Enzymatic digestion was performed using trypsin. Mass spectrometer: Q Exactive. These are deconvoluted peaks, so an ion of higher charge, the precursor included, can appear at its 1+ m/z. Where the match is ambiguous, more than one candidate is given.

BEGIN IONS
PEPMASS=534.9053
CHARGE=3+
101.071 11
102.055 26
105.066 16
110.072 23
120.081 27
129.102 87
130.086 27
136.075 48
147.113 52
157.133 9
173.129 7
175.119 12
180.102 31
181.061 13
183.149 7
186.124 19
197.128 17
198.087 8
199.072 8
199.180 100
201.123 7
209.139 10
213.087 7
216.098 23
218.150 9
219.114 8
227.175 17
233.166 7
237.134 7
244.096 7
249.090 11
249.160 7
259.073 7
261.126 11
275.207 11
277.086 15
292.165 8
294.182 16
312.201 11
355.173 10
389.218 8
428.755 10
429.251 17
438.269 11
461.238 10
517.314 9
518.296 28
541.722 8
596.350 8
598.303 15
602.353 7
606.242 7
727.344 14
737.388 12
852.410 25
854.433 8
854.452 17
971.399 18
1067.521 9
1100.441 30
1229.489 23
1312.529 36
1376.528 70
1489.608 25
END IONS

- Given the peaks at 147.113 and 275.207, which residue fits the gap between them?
  Delta = 128.094; match: lysine (K) (residue mass 128.095).

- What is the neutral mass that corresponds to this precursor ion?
  1601.694 Da, from (m/z − 1.00728) × 3.

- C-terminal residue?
  K, lysine.

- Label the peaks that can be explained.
    147.11 y1
  275.21 y2
  438.27 y3
  598.30 y4
  727.34 y5
  971.40 y7
  1100.44 y8
  1229.49 y9
  1376.53 y10
  1489.61 y11
  227.18 b2
  129.10 y1-18
  130.09 y1-17
  355.17 y5-18^2+
  541.72 y8-18^2+
  606.24 y9-18^2+
  1312.53 y10-64
  199.18 a2
  249.09 int M(+15.99)E-28
  259.07 int M(+15.99)E-18
  261.13 int LM(+15.99)
  277.09 int M(+15.99)E
  292.17 int YK
  102.06 E immonium
  136.08 Y immonium

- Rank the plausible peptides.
  LLM(+15.99)EEDEEC(+57.02)YKK
Match probability: 99%
Next best: none close

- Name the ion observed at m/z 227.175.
  The peak at m/z 227.175 is b2: the first 2 residues (LL), charge 1+.

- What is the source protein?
  Large ribosomal subunit protein uL18 (rpl5b, Q6IQB1), residues 210 to 221.

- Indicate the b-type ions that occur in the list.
  b2.

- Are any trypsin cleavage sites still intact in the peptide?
  Cleavage was missed after K11, for a total of 1.